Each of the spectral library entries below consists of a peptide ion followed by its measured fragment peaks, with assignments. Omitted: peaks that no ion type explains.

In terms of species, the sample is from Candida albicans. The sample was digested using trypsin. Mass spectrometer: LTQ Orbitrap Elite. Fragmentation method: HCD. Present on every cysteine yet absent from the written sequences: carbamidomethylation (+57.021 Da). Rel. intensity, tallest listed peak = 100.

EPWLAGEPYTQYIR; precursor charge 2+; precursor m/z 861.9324
<pre>
136.076|56 = imm Y
159.093|100 = imm W
175.120|27 = y1
199.109|11 = a2
227.104|11 = b2
284.141|12 = PW internal
395.174|82 = b3-H2O
508.259|19 = b4-H2O
843.449|24 = y6
940.494|71 = y7
1069.529|11 = y8
1126.559|54 = y9
1197.598|54 = y10
1310.689|21 = y11
</pre>
How sure: very strong

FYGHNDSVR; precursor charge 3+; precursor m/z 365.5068
<pre>
110.072|42 = imm H
120.082|100 = imm F
136.077|30 = imm Y
158.093|3 = y1-NH3
167.094|9 = GH-CO internal
175.120|12 = y1
195.089|14 = GH internal
283.145|4 = a2
355.667|2 = y6-NH3++
358.152|3 = YGH internal
361.222|10 = y3
392.691|8 = y7++
474.225|2 = y8++
476.250|6 = y4
573.267|4 = y5-NH3
590.293|24 = y5
784.374|3 = y7
</pre>
How sure: very strong

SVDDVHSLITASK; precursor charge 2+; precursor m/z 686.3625
<pre>
110.072|39 = imm H
129.103|50 = y1-H2O
130.087|19 = y1-NH3
147.114|35 = y1
159.114|100 = a2
187.109|45 = b2
216.135|10 = y2-H2O
234.146|36 = y2
302.136|13 = b3
305.184|13 = y3
406.232|21 = y4
417.165|29 = b4
428.751|16 = y8++
593.313|11 = y11++
632.401|8 = y6
653.295|10 = b6
719.435|28 = y7
740.323|10 = b7
835.403|12 = b8-H2O
853.411|10 = b8
856.494|35 = y8
966.504|8 = b9
1185.621|12 = y11
</pre>
How sure: very strong

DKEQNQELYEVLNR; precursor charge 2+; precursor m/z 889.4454
<pre>
101.072|31 = imm Q
136.077|100 = imm Y
175.120|65 = y1
226.120|27 = b2-H2O
244.131|28 = b2
355.162|27 = b3-H2O
373.175|33 = b3
402.248|36 = y3
630.362|24 = y5
793.430|48 = y6
880.941|29 = p-NH3++
906.517|34 = y7
1035.562|45 = y8
1277.648|37 = y10
</pre>
How sure: very strong

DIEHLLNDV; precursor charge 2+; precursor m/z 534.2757
<pre>
110.072|49 = imm H
118.087|35 = y1
201.125|100 = a2
202.084|7 = ND-CO internal
223.156|8 = HL-CO internal
229.119|11 = b2
230.078|13 = ND internal
233.114|20 = y2
249.100|15 = EH-H2O internal
251.152|25 = HL internal
267.110|28 = EH internal
362.185|8 = IEH-H2O internal
380.195|24 = IEH internal
467.228|13 = a4
495.223|46 = b4
608.304|36 = b5
721.393|14 = b6
950.463|8 = b8
</pre>
How sure: very strong